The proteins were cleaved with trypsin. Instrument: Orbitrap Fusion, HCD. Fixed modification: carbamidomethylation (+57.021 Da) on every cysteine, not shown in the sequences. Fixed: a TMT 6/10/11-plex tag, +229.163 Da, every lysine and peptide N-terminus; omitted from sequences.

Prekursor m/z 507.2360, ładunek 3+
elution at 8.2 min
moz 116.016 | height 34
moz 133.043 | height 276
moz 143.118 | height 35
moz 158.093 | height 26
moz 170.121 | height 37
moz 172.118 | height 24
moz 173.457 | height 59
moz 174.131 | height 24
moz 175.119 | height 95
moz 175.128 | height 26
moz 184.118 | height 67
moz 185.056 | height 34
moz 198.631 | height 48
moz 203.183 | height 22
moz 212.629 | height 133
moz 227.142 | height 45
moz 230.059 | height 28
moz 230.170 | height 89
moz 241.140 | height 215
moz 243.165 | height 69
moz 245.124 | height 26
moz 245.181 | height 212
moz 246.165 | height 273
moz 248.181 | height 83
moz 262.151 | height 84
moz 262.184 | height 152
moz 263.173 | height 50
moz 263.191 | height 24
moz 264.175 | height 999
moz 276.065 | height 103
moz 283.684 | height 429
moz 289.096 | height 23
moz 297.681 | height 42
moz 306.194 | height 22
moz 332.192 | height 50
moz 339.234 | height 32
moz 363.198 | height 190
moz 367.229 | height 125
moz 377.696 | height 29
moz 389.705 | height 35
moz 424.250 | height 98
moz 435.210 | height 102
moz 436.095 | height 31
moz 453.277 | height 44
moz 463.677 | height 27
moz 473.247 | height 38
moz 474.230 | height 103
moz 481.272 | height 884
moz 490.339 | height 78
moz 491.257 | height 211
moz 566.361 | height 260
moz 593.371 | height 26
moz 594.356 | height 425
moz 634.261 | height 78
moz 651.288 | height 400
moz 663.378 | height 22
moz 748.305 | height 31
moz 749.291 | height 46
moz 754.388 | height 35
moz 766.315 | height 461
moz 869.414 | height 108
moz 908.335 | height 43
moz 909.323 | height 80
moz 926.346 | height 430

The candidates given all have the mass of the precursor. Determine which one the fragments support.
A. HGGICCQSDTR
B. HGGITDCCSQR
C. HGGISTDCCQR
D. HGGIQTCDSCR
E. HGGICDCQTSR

E, i.e. HGGICDCQTSR. The number of matched b and y ions is 14 for A, 11 for B, 11 for C, 11 for D and 20 for E.

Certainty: confident, 99%
Fragment matches: 133.04 [C(cam) immonium] | 158.09 [y1-NH3] | 175.12 [y1] | 184.12 [b1^2+] | 212.63 [b2^2+] | 230.17 [tag ion] | 241.14 [b3^2+] | 245.12 [y2-NH3] | 262.15 [y2] | 276.07 [internal-CD] | 289.10 [internal-CQ] | 297.68 [b4^2+] | 339.23 [a1] | 363.20 [y3] | 367.23 [b1] | 377.70 [b5^2+] | 424.25 [b2] | 435.21 [b6^2+] | 436.10 [internal-CDC] | 453.28 [a3] | 463.68 [y7^2+] | 473.25 [y4-H2O] | 474.23 [y4-NH3] | 481.27 [b3] | 491.26 [y4] | 566.36 [a4] | 594.36 [b4] | 634.26 [y5-NH3] | 651.29 [y5] | 748.31 [y6-H2O] | 749.29 [y6-NH3] | 754.39 [b5] | 766.32 [y6] | 869.41 [b6] | 908.34 [y7-H2O] | 909.32 [y7-NH3] | 926.35 [y7]